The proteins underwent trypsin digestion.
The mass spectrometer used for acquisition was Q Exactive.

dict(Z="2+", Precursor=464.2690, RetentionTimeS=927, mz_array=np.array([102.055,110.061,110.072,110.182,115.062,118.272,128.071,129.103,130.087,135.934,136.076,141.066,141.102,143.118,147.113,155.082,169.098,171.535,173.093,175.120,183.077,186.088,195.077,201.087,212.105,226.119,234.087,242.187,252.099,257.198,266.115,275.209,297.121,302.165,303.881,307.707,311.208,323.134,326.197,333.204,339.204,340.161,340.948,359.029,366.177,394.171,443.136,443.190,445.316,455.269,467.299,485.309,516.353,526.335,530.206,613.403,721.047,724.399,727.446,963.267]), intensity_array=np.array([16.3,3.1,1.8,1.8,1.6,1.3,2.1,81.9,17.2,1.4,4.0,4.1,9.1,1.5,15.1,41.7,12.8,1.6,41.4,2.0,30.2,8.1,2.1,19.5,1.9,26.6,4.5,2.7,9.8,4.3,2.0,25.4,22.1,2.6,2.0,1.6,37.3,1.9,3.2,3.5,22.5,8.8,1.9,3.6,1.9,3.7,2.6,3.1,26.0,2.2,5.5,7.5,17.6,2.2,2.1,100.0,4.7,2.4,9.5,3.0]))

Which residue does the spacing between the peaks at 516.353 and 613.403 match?
The step is 97.050; proline (P) has residue mass 97.053 and matches it.

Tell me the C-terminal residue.
K = lysine.

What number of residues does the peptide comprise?
Length: 9 residues.

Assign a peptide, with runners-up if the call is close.
EANPAGIKK
Match confidence: 99%
Also possible: none

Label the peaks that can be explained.
m/z 613.403: y6
m/z 129.103: y1-H2O
m/z 173.093: a2
m/z 183.077: b2-H2O
m/z 226.119: internal-PAG
m/z 445.316: y4
m/z 275.209: y2
m/z 339.204: internal-PAGI
m/z 297.121: b3-H2O
m/z 201.087: b2
m/z 516.353: y5
m/z 130.087: y1-NH3
m/z 102.055: a1
m/z 147.113: y1
m/z 169.098: internal-PA
m/z 727.446: y7
m/z 141.102: internal-PA-CO
m/z 340.161: internal-NPAG
m/z 186.088: internal-AN
m/z 467.299: internal-PAGIK
m/z 257.198: y2-H2O
m/z 394.171: b4-H2O
m/z 242.187: internal-IK
m/z 455.269: precursor-H2O^2+
m/z 212.105: internal-NP